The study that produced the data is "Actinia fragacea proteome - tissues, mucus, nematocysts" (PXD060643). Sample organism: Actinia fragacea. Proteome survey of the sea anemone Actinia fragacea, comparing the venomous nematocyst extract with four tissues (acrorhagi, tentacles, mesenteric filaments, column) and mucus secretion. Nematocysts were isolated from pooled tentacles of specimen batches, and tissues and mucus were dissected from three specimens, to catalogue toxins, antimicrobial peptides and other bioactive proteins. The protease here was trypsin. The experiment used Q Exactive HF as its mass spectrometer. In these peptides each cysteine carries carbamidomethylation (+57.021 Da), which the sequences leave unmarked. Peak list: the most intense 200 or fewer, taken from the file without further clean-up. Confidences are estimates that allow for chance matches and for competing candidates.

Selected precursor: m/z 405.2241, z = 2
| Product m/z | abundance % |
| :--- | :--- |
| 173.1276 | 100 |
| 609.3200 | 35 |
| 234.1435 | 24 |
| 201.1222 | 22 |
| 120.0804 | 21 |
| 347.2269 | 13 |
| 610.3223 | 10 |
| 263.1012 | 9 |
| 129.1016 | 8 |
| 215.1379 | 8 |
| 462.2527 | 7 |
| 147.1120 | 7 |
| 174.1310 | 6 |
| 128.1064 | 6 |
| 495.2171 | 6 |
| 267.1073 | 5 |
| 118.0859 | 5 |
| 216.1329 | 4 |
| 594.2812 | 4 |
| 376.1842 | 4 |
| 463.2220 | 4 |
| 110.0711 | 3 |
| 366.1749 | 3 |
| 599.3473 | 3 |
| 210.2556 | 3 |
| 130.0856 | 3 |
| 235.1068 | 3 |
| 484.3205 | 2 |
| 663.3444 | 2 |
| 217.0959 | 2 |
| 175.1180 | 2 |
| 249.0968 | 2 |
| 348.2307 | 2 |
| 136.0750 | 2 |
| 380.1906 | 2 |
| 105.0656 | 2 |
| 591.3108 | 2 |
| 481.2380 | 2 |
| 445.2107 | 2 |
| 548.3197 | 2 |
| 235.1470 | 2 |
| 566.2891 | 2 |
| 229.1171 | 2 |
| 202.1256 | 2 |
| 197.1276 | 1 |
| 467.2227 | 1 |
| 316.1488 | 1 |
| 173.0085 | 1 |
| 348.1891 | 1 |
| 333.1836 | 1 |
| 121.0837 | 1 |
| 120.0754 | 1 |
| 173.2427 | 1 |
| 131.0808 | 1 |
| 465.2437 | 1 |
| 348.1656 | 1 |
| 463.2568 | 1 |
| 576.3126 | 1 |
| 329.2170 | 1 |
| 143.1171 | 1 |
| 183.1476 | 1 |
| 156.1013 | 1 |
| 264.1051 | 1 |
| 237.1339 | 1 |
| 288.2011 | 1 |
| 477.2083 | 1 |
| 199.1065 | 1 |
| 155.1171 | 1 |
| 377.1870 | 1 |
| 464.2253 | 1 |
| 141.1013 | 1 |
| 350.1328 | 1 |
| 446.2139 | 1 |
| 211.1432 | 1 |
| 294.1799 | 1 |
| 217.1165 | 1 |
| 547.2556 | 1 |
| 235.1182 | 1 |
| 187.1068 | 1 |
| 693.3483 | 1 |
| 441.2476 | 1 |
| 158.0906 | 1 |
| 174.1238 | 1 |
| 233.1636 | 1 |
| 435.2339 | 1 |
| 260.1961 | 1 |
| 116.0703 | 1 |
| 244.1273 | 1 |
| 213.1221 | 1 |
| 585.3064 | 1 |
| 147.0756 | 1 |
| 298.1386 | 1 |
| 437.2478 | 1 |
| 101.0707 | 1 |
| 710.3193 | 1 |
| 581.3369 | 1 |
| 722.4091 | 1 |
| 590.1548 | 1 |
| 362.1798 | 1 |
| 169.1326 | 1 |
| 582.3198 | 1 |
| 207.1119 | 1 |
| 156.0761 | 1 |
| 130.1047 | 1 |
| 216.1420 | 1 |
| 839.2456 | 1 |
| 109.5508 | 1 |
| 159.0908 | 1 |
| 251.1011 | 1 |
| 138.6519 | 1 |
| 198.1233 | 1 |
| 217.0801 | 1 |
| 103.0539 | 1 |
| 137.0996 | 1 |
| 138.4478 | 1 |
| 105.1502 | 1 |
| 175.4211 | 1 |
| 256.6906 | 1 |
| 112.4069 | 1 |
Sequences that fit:
1. SIFDLSK - 95%
Monoisotopic mass: 808.4331 Da; Error: +0.7 ppm; Intensity explained: 71%; Bonds covered: 6 of 6
Marked peaks:
147.1120,y1 +K
234.1435,y2 +S
347.2269,y3 +L
462.2527,y4 +D
609.3200,y5 +F
722.4091,y6 +I
201.1222,b2 +SI
348.1891,b3 +F
129.1016,y1-H2O
130.0856,y1-NH3
216.1329,y2-H2O
217.1165,y2-NH3
329.2170,y3-H2O
591.3108,y5-H2O
445.2107,b4-H2O
173.1276,a2
229.1171,int DL
235.1068,int FD-CO
263.1012,int FD
298.1386,int DLS-H2O
316.1488,int DLS
376.1842,int IFD
120.0804,immonium F
121.0837,immonium F+i
130.1047,y1-H2O+i
174.1310,a2+i
202.1256,b2+i
235.1470,y2+i
264.1051,int FD+i
348.2307,y3+i
377.1870,int IFD+i
446.2139,b4-H2O+i
463.2568,y4+i
610.3223,y5+i